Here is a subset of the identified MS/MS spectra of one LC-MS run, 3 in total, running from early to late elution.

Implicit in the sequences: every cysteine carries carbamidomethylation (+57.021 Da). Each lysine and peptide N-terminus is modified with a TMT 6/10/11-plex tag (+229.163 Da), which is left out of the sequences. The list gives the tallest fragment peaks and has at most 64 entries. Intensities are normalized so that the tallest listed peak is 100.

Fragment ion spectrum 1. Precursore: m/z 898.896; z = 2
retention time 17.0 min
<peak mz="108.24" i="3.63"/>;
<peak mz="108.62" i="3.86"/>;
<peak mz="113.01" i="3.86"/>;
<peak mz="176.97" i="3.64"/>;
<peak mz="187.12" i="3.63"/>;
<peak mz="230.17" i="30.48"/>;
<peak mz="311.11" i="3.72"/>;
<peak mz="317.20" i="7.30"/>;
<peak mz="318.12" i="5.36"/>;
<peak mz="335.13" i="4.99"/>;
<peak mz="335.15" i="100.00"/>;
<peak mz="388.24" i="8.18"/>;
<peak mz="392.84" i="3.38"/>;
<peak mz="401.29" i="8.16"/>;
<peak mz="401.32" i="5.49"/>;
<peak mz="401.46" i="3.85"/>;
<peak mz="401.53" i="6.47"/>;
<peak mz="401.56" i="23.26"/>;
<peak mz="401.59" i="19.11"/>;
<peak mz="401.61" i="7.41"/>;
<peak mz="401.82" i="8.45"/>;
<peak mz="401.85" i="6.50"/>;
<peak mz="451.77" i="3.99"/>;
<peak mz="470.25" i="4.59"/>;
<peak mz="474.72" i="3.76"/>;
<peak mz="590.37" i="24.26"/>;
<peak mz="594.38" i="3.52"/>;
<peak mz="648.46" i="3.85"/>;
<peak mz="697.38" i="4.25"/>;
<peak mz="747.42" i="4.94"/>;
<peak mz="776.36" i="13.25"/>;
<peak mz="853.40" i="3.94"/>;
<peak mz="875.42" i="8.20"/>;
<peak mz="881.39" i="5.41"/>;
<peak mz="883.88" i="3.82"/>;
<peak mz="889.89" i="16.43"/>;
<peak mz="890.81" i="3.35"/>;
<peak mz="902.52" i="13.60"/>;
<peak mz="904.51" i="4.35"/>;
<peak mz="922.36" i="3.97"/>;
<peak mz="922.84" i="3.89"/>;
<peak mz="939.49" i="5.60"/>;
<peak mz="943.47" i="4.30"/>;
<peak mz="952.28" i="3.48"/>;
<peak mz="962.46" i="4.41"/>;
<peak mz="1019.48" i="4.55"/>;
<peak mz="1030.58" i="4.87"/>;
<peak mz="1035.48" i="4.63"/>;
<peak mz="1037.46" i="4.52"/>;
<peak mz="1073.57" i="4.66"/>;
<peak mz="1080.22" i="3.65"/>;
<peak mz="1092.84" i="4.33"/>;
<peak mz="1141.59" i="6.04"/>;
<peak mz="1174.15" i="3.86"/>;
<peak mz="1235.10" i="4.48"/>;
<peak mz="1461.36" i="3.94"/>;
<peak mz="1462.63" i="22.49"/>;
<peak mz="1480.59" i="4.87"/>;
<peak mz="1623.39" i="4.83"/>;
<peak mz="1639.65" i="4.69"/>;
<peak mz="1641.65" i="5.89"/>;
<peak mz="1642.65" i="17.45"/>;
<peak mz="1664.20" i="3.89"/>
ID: SAGCGGGVSGPGSSDCR
Match probability: 0.90
What each peak is:
<peak mz="108.24" i="3.63"/> <unassigned>;
<peak mz="108.62" i="3.86"/> <unassigned>;
<peak mz="113.01" i="3.86"/> <unassigned>;
<peak mz="176.97" i="3.64"/> <unassigned>;
<peak mz="187.12" i="3.63"/> <unassigned>;
<peak mz="230.17" i="30.48"/> <cleaved tag>;
<peak mz="311.11" i="3.72"/> <unassigned>;
<peak mz="317.20" i="7.30"/> <b1>;
<peak mz="318.12" i="5.36"/> <y2-NH3>;
<peak mz="335.13" i="4.99"/> <unassigned>;
<peak mz="335.15" i="100.00"/> <y2>;
<peak mz="388.24" i="8.18"/> <b2>;
<peak mz="392.84" i="3.38"/> <unassigned>;
<peak mz="401.29" i="8.16"/> <unassigned>;
<peak mz="401.32" i="5.49"/> <unassigned>;
<peak mz="401.46" i="3.85"/> <unassigned>;
<peak mz="401.53" i="6.47"/> <unassigned>;
<peak mz="401.56" i="23.26"/> <unassigned>;
<peak mz="401.59" i="19.11"/> <unassigned>;
<peak mz="401.61" i="7.41"/> <unassigned>;
<peak mz="401.82" i="8.45"/> <unassigned>;
<peak mz="401.85" i="6.50"/> <unassigned>;
<peak mz="451.77" i="3.99"/> <unassigned>;
<peak mz="470.25" i="4.59"/> <unassigned>;
<peak mz="474.72" i="3.76"/> <unassigned>;
<peak mz="590.37" i="24.26"/> <unassigned>;
<peak mz="594.38" i="3.52"/> <unassigned>;
<peak mz="648.46" i="3.85"/> <unassigned>;
<peak mz="697.38" i="4.25"/> <unassigned>;
<peak mz="747.42" i="4.94"/> <unassigned>;
<peak mz="776.36" i="13.25"/> <b7>;
<peak mz="853.40" i="3.94"/> <unassigned>;
<peak mz="875.42" i="8.20"/> <b8>;
<peak mz="881.39" i="5.41"/> <unassigned>;
<peak mz="883.88" i="3.82"/> <unassigned>;
<peak mz="889.89" i="16.43"/> <precursor-H2O++>;
<peak mz="890.81" i="3.35"/> <unassigned>;
<peak mz="902.52" i="13.60"/> <unassigned>;
<peak mz="904.51" i="4.35"/> <unassigned>;
<peak mz="922.36" i="3.97"/> <y9>;
<peak mz="922.84" i="3.89"/> <unassigned>;
<peak mz="939.49" i="5.60"/> <unassigned>;
<peak mz="943.47" i="4.30"/> <unassigned>;
<peak mz="952.28" i="3.48"/> <unassigned>;
<peak mz="962.46" i="4.41"/> <b9>;
<peak mz="1019.48" i="4.55"/> <b10>;
<peak mz="1030.58" i="4.87"/> <unassigned>;
<peak mz="1035.48" i="4.63"/> <unassigned>;
<peak mz="1037.46" i="4.52"/> <unassigned>;
<peak mz="1073.57" i="4.66"/> <unassigned>;
<peak mz="1080.22" i="3.65"/> <unassigned>;
<peak mz="1092.84" i="4.33"/> <unassigned>;
<peak mz="1141.59" i="6.04"/> <unassigned>;
<peak mz="1174.15" i="3.86"/> <unassigned>;
<peak mz="1235.10" i="4.48"/> <unassigned>;
<peak mz="1461.36" i="3.94"/> <unassigned>;
<peak mz="1462.63" i="22.49"/> <b15>;
<peak mz="1480.59" i="4.87"/> <y16>;
<peak mz="1623.39" i="4.83"/> <unassigned>;
<peak mz="1639.65" i="4.69"/> <unassigned>;
<peak mz="1641.65" i="5.89"/> <unassigned>;
<peak mz="1642.65" i="17.45"/> <unassigned>;
<peak mz="1664.20" i="3.89"/> <unassigned>

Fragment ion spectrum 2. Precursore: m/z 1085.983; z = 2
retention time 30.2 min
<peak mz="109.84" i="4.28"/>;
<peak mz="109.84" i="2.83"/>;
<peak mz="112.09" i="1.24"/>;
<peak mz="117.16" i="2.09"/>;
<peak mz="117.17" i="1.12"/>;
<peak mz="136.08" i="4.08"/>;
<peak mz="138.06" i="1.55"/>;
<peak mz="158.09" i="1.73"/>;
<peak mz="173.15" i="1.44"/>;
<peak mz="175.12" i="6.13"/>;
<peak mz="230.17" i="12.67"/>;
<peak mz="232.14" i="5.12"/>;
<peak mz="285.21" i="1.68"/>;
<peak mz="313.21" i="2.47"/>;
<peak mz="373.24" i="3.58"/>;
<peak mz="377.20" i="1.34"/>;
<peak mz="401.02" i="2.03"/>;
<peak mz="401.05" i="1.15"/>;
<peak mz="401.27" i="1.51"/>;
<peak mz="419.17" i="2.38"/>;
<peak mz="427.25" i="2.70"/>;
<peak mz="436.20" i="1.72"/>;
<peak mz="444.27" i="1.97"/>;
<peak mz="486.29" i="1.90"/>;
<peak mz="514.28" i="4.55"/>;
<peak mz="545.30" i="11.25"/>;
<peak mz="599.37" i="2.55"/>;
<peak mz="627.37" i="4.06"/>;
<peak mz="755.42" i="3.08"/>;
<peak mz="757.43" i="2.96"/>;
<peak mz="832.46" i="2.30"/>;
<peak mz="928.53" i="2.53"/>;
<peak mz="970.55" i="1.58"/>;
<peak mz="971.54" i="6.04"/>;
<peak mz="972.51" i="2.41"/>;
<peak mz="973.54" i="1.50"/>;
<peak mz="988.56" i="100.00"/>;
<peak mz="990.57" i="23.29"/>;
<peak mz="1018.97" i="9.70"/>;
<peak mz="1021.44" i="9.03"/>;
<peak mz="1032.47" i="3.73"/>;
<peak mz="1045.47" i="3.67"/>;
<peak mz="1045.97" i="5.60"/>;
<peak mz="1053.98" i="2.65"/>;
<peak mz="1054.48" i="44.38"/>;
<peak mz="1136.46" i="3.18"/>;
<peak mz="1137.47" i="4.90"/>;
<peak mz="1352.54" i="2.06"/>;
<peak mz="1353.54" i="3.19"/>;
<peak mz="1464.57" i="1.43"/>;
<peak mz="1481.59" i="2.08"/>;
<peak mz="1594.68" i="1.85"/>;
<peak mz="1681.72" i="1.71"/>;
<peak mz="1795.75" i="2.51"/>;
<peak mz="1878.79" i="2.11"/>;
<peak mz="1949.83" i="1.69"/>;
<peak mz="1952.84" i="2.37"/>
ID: M[+15.9949]NSLQTDDTGTYYCTR
Match probability: 0.90
What each peak is:
<peak mz="109.84" i="4.28"/> <unassigned>;
<peak mz="109.84" i="2.83"/> <unassigned>;
<peak mz="112.09" i="1.24"/> <imm. R-NH3>;
<peak mz="117.16" i="2.09"/> <unassigned>;
<peak mz="117.17" i="1.12"/> <unassigned>;
<peak mz="136.08" i="4.08"/> <imm. Y>;
<peak mz="138.06" i="1.55"/> <unassigned>;
<peak mz="158.09" i="1.73"/> <y1-NH3>;
<peak mz="173.15" i="1.44"/> <unassigned>;
<peak mz="175.12" i="6.13"/> <y1>;
<peak mz="230.17" i="12.67"/> <cleaved tag>;
<peak mz="232.14" i="5.12"/> <unassigned>;
<peak mz="285.21" i="1.68"/> <unassigned>;
<peak mz="313.21" i="2.47"/> <unassigned>;
<peak mz="373.24" i="3.58"/> <unassigned>;
<peak mz="377.20" i="1.34"/> <b1>;
<peak mz="401.02" i="2.03"/> <unassigned>;
<peak mz="401.05" i="1.15"/> <unassigned>;
<peak mz="401.27" i="1.51"/> <unassigned>;
<peak mz="419.17" i="2.38"/> <y3-NH3>;
<peak mz="427.25" i="2.70"/> <b2-CH4SO>;
<peak mz="436.20" i="1.72"/> <y3>;
<peak mz="444.27" i="1.97"/> <unassigned>;
<peak mz="486.29" i="1.90"/> <unassigned>;
<peak mz="514.28" i="4.55"/> <b3-CH4SO>;
<peak mz="545.30" i="11.25"/> <unassigned>;
<peak mz="599.37" i="2.55"/> <unassigned>;
<peak mz="627.37" i="4.06"/> <b4-CH4SO>;
<peak mz="755.42" i="3.08"/> <b5-CH4SO>;
<peak mz="757.43" i="2.96"/> <unassigned>;
<peak mz="832.46" i="2.30"/> <unassigned>;
<peak mz="928.53" i="2.53"/> <unassigned>;
<peak mz="970.55" i="1.58"/> <unassigned>;
<peak mz="971.54" i="6.04"/> <unassigned>;
<peak mz="972.51" i="2.41"/> <unassigned>;
<peak mz="973.54" i="1.50"/> <unassigned>;
<peak mz="988.56" i="100.00"/> <unassigned>;
<peak mz="990.57" i="23.29"/> <unassigned>;
<peak mz="1018.97" i="9.70"/> <unassigned>;
<peak mz="1021.44" i="9.03"/> <y8>;
<peak mz="1032.47" i="3.73"/> <unassigned>;
<peak mz="1045.47" i="3.67"/> <unassigned>;
<peak mz="1045.97" i="5.60"/> <unassigned>;
<peak mz="1053.98" i="2.65"/> <precursor-CH4SO++>;
<peak mz="1054.48" i="44.38"/> <unassigned>;
<peak mz="1136.46" i="3.18"/> <y9>;
<peak mz="1137.47" i="4.90"/> <unassigned>;
<peak mz="1352.54" i="2.06"/> <y11>;
<peak mz="1353.54" i="3.19"/> <y11 13C>;
<peak mz="1464.57" i="1.43"/> <unassigned>;
<peak mz="1481.59" i="2.08"/> <unassigned>;
<peak mz="1594.68" i="1.85"/> <unassigned>;
<peak mz="1681.72" i="1.71"/> <unassigned>;
<peak mz="1795.75" i="2.51"/> <unassigned>;
<peak mz="1878.79" i="2.11"/> <unassigned>;
<peak mz="1949.83" i="1.69"/> <unassigned>;
<peak mz="1952.84" i="2.37"/> <unassigned>

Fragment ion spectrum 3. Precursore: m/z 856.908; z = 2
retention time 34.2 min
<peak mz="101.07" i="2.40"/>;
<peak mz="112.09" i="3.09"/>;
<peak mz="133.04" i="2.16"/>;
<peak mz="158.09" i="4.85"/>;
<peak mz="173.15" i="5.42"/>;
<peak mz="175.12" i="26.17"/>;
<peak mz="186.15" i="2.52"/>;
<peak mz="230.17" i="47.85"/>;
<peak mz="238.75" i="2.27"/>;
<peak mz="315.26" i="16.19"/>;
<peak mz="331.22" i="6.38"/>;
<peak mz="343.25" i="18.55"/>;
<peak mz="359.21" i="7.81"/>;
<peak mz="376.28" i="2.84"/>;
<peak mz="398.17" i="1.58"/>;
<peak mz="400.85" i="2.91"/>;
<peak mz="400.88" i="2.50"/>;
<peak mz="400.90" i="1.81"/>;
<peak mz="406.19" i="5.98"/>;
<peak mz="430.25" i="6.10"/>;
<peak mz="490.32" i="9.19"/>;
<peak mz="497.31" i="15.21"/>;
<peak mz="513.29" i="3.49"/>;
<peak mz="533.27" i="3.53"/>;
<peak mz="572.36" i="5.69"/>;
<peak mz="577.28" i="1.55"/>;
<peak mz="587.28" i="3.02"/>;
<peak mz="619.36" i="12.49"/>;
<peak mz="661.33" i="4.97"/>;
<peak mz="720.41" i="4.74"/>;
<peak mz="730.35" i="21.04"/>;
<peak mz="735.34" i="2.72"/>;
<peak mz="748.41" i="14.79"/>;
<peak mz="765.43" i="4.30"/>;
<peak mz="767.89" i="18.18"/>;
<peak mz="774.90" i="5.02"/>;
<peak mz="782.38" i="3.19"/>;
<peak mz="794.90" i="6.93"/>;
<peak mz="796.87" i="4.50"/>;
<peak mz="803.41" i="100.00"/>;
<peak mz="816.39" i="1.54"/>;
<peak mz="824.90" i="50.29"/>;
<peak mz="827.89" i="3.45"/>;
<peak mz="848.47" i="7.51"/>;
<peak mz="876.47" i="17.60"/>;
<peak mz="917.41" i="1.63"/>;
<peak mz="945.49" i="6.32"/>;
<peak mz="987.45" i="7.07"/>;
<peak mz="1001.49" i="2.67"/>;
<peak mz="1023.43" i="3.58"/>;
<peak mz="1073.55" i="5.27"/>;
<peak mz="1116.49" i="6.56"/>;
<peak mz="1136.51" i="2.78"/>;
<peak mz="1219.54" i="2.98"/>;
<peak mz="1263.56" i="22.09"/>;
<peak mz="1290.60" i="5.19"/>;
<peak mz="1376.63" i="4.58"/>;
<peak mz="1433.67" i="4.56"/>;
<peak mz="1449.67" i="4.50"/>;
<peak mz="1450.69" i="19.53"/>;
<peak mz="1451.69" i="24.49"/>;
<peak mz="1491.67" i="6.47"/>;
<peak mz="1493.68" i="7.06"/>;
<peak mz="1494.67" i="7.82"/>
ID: EAM[+15.9949]IQCSLEACR
Match probability: 0.90
What each peak is:
<peak mz="101.07" i="2.40"/> <imm. Q>;
<peak mz="112.09" i="3.09"/> <imm. R-NH3>;
<peak mz="133.04" i="2.16"/> <imm. C(cam)>;
<peak mz="158.09" i="4.85"/> <y1-NH3>;
<peak mz="173.15" i="5.42"/> <unassigned>;
<peak mz="175.12" i="26.17"/> <y1>;
<peak mz="186.15" i="2.52"/> <unassigned>;
<peak mz="230.17" i="47.85"/> <cleaved tag>;
<peak mz="238.75" i="2.27"/> <unassigned>;
<peak mz="315.26" i="16.19"/> <unassigned>;
<peak mz="331.22" i="6.38"/> <a1>;
<peak mz="343.25" i="18.55"/> <unassigned>;
<peak mz="359.21" i="7.81"/> <b1>;
<peak mz="376.28" i="2.84"/> <unassigned>;
<peak mz="398.17" i="1.58"/> <unassigned>;
<peak mz="400.85" i="2.91"/> <unassigned>;
<peak mz="400.88" i="2.50"/> <unassigned>;
<peak mz="400.90" i="1.81"/> <unassigned>;
<peak mz="406.19" i="5.98"/> <y3>;
<peak mz="430.25" i="6.10"/> <b2>;
<peak mz="490.32" i="9.19"/> <unassigned>;
<peak mz="497.31" i="15.21"/> <unassigned>;
<peak mz="513.29" i="3.49"/> <b3-CH4SO>;
<peak mz="533.27" i="3.53"/> <unassigned>;
<peak mz="572.36" i="5.69"/> <unassigned>;
<peak mz="577.28" i="1.55"/> <b3>;
<peak mz="587.28" i="3.02"/> <unassigned>;
<peak mz="619.36" i="12.49"/> <unassigned>;
<peak mz="661.33" i="4.97"/> <unassigned>;
<peak mz="720.41" i="4.74"/> <unassigned>;
<peak mz="730.35" i="21.04"/> <unassigned>;
<peak mz="735.34" i="2.72"/> <y6>;
<peak mz="748.41" i="14.79"/> <unassigned>;
<peak mz="765.43" i="4.30"/> <unassigned>;
<peak mz="767.89" i="18.18"/> <unassigned>;
<peak mz="774.90" i="5.02"/> <unassigned>;
<peak mz="782.38" i="3.19"/> <unassigned>;
<peak mz="794.90" i="6.93"/> <unassigned>;
<peak mz="796.87" i="4.50"/> <unassigned>;
<peak mz="803.41" i="100.00"/> <unassigned>;
<peak mz="816.39" i="1.54"/> <unassigned>;
<peak mz="824.90" i="50.29"/> <precursor-CH4SO++>;
<peak mz="827.89" i="3.45"/> <unassigned>;
<peak mz="848.47" i="7.51"/> <unassigned>;
<peak mz="876.47" i="17.60"/> <unassigned>;
<peak mz="917.41" i="1.63"/> <unassigned>;
<peak mz="945.49" i="6.32"/> <unassigned>;
<peak mz="987.45" i="7.07"/> <unassigned>;
<peak mz="1001.49" i="2.67"/> <b7-CH4SO>;
<peak mz="1023.43" i="3.58"/> <y8>;
<peak mz="1073.55" i="5.27"/> <unassigned>;
<peak mz="1116.49" i="6.56"/> <unassigned>;
<peak mz="1136.51" i="2.78"/> <y9>;
<peak mz="1219.54" i="2.98"/> <unassigned>;
<peak mz="1263.56" i="22.09"/> <unassigned>;
<peak mz="1290.60" i="5.19"/> <b9-NH3>;
<peak mz="1376.63" i="4.58"/> <unassigned>;
<peak mz="1433.67" i="4.56"/> <unassigned>;
<peak mz="1449.67" i="4.50"/> <unassigned>;
<peak mz="1450.69" i="19.53"/> <unassigned>;
<peak mz="1451.69" i="24.49"/> <unassigned>;
<peak mz="1491.67" i="6.47"/> <unassigned>;
<peak mz="1493.68" i="7.06"/> <unassigned>;
<peak mz="1494.67" i="7.82"/> <unassigned>

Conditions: The sample was taken from Rattus norvegicus. Digestion protease: trypsin. The spectra come from Q Exactive, and fragmentation was by HCD.